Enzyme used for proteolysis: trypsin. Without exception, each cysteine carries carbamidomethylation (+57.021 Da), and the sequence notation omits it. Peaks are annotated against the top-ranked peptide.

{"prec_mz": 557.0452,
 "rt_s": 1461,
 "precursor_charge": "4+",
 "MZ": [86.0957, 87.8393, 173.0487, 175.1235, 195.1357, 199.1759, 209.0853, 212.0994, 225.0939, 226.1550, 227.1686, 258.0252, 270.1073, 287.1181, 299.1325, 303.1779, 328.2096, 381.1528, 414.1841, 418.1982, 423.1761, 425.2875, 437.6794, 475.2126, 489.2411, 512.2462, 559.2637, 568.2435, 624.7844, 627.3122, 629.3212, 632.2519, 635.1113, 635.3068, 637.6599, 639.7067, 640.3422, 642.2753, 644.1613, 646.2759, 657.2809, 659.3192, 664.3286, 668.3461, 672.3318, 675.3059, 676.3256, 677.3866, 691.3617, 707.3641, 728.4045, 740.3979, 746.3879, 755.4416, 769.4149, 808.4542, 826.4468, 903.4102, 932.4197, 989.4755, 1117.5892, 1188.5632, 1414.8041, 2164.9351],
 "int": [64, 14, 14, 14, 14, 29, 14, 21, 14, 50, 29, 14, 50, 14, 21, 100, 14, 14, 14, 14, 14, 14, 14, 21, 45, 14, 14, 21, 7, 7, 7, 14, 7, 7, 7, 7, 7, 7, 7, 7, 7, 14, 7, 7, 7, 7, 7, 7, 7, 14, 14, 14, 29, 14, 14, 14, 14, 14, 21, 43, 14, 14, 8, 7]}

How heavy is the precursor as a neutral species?
The value is 2224.152 Da, the product of (m/z − 1.00728) and 4.

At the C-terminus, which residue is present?
Arginine, written R.

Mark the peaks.
175.1235 y1; 303.1779 y3; 418.1982 y4; 489.2411 y5; 746.3879 y8; 932.4197 y10; 989.4755 y11; 1117.5892 y12; 559.2637 y12^2; 1188.5632 y13; 707.3641 y15^2; 227.1686 b2; 740.3979 b15^2; 199.1759 a2; 226.1550 PK internal; 270.1073 PGD internal; 425.2875 PKAK internal; 86.0957 Imm-L/I

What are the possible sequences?
IIPGDSTQPKAKGDASAVADGAR (confidence 0.99)

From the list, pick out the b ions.
b2 and b15.

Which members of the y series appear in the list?
y1, y3, y4, y5, y8, y10, y11, y12, y13 and y15.

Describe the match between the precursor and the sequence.
From the calculated m/z, 557.0435, an error of +3.1 ppm follows.

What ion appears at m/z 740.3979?
The peak at m/z 740.3979 is the ion b15^2, which here means the first 15 residues (IIPGDSTQPKAKGDA), charge 2+.